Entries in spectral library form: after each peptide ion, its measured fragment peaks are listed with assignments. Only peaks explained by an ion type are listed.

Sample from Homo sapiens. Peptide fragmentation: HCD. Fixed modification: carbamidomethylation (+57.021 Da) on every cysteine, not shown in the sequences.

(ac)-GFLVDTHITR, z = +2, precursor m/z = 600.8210
175.119 ... 15% "y1", 219.115 ... 100% "a2", 247.110 ... 28% "b2", 276.168 ... 6% "y2", 360.193 ... 57% "b3",
627.353 ... 14% "y5", 841.442 ... 30% "y7", 954.522 ... 27% "y8"
Match probability: 0.95

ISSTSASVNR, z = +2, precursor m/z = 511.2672
157.108 ... 2% "y1-H2O", 158.092 ... 4% "y1-NH3", 161.092 ... 3% "internal ST-CO", 171.076 ... 6% "internal ST-H2O", 173.128 ... 24% "a2",
175.119 ... 32% "y1", 183.113 ... 4% "b2-H2O", 189.087 ... 12% "internal ST", 201.123 ... 20% "b2", 270.145 ... 8% "b3-H2O",
272.135 ... 5% "y2-NH3", 289.158 ... 10% "y2", 358.691 ... 3% "y7-H2O 2+", 388.229 ... 3% "y3", 445.714 ... 5% "y9-H2O 2+",
475.260 ... 27% "y4", 528.292 ... 4% "y5-H2O", 546.298 ... 24% "y5", 633.332 ... 55% "y6", 734.373 ... 20% "y7",
821.410 ... 85% "y8", 890.430 ... 7% "y9-H2O", 908.439 ... 100% "y9"
Match probability: 0.99

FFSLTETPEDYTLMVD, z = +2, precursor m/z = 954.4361
120.081 ... 56% "imm F", 136.076 ... 48% "imm Y", 233.113 ... 100% "y2", 267.149 ... 66% "a2", 295.144 ... 46% "b2",
332.145 ... 10% "internal TET", 342.129 ... 59% "internal PED", 346.178 ... 15% "internal TLM", 364.163 ... 64% "b3-H2O", 382.176 ... 48% "b3",
443.177 ... 17% "internal TPED", 467.263 ... 8% "a4", 477.255 ... 25% "b4-H2O", 495.258 ... 11% "b4", 505.192 ... 30% "internal PEDY",
578.293 ... 24% "y5", 596.312 ... 20% "b5", 606.242 ... 37% "internal PEDYT", 697.356 ... 8% "a6", 719.326 ... 33% "internal PEDYTL",
725.350 ... 40% "b6", 808.388 ... 61% "b7-H2O", 826.399 ... 52% "b7", 1052.490 ... 13% "b9", 1082.473 ... 16% "y9",
1149.506 ... 11% "b10-H2O", 1167.527 ... 43% "b10", 1312.572 ... 14% "y11", 1330.593 ... 16% "b11", 1395.614 ... 17% "y12-H2O",
1413.618 ... 80% "y12", 1431.640 ... 20% "b12", 1526.682 ... 16% "y13", 1544.711 ... 9% "b13"
Match probability: 0.99